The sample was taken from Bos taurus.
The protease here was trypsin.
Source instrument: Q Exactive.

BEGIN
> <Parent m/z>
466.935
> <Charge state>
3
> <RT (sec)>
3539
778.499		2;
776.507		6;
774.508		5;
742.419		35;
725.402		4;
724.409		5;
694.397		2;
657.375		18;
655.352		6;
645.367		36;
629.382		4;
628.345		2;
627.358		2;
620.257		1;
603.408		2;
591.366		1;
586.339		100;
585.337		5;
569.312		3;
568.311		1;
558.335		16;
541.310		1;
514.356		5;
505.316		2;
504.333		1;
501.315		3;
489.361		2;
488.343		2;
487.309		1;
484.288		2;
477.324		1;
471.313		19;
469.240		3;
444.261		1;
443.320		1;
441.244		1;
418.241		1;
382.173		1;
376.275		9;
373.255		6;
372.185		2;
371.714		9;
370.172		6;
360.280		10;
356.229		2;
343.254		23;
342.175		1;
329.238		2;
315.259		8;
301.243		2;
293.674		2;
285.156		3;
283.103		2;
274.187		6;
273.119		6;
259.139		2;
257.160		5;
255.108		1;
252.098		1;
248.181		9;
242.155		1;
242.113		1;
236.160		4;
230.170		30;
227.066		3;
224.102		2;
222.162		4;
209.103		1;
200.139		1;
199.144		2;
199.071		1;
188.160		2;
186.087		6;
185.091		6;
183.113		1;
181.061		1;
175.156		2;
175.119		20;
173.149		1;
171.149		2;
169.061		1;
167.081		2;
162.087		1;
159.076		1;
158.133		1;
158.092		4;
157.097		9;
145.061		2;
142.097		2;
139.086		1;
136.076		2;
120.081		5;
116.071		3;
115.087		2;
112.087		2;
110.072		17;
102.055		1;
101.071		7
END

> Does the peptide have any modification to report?
Yes - a TMT 6/10/11-plex tag on the N-terminus.

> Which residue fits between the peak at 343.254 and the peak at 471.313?
A gap of 128.059 fits glutamine (Q), residue mass 128.059.

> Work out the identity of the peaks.
586.339 -> b3; 645.367 -> y6; 742.419 -> y7; 230.170 -> intact tag; 343.254 -> b1; 175.119 -> y1; 471.313 -> b2; 657.375 -> b4; 558.335 -> y5; 157.097 -> internal-PS-CO; 371.714 -> y7++; 315.259 -> a1; 101.071 -> imm. Q; 273.119 -> internal-SGQ; 370.172 -> internal-PSGQ; 186.087 -> internal-GQ; 274.187 -> y2; 373.255 -> y3; 185.091 -> internal-PS; 724.409 -> y7-H2O; 257.160 -> y2-NH3; 158.092 -> y1-NH3; 629.382 -> a4; 501.315 -> y4; 285.156 -> internal-GQV; 469.240 -> internal-PSGQV; 569.312 -> b3-NH3; 627.358 -> y6-H2O; 356.229 -> y3-NH3; 628.345 -> y6-NH3; 224.102 -> internal-PSG-H2O; 484.288 -> y4-NH3; 199.144 -> internal-VV; 112.087 -> imm. R-NH3; 167.081 -> internal-PS-H2O; 372.185 -> internal-SGQV; 145.061 -> internal-SG; 171.149 -> internal-VV-CO; 242.113 -> internal-PSG; 541.310 -> y5-NH3; 568.311 -> internal-PSGQVV; 255.108 -> internal-SGQ-H2O; 443.320 -> a2

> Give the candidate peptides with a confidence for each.
[TMT6plex]-LQDAPSGQVVR
Conf.: confident, 99%

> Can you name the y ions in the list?
y1, y2, y3, y4, y5, y6 and y7.

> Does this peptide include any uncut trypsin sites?
Missed sites: 0.

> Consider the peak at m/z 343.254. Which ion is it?
At m/z 343.254: b1, corresponding to the first residue (L), charge 1+.

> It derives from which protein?
Complement C4 (C4, P01030), residues 43 to 53; number of other genes with the same peptide: 1.